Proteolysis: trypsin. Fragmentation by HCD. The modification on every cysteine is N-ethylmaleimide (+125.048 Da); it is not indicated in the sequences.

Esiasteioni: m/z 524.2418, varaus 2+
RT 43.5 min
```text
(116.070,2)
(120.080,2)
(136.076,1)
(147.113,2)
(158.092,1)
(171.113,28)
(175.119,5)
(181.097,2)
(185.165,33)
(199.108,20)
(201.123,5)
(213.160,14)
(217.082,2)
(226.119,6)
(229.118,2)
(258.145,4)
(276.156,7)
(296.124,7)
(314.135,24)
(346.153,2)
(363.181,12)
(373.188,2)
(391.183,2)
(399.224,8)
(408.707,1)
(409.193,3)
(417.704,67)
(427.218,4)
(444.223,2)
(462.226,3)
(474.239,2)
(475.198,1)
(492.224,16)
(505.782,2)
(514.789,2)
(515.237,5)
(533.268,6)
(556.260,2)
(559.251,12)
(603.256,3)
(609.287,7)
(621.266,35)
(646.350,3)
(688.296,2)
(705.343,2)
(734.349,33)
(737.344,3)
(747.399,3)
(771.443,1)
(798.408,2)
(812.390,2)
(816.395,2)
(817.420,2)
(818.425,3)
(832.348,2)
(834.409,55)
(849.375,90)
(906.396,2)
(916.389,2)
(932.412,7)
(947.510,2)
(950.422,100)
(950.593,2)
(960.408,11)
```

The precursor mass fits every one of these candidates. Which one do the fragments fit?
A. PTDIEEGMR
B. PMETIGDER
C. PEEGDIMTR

Answer: A (PTDIEEGMR). The counts of b and y ions that match are 11 for A, 2 for B and 2 for C.

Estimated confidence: 0.99
Peak labels:
m/z 158.09: y1-NH3
m/z 171.11: a2
m/z 175.12: y1
m/z 181.10: b2-H2O
m/z 199.11: b2
m/z 201.12: DI-CO internal
m/z 217.08: TD internal
m/z 229.12: DI internal
m/z 296.12: b3-H2O
m/z 314.14: b3
m/z 346.15: y3-NH3
m/z 363.18: y3
m/z 399.22: a4
m/z 427.22: b4
m/z 475.20: y4-NH3
m/z 492.22: y4
m/z 515.24: p-H2O 2+
m/z 556.26: b5
m/z 603.26: y5-H2O
m/z 621.27: y5
m/z 734.35: y6
m/z 832.35: y7-NH3
m/z 849.38: y7
m/z 932.41: y8-H2O
m/z 950.42: y8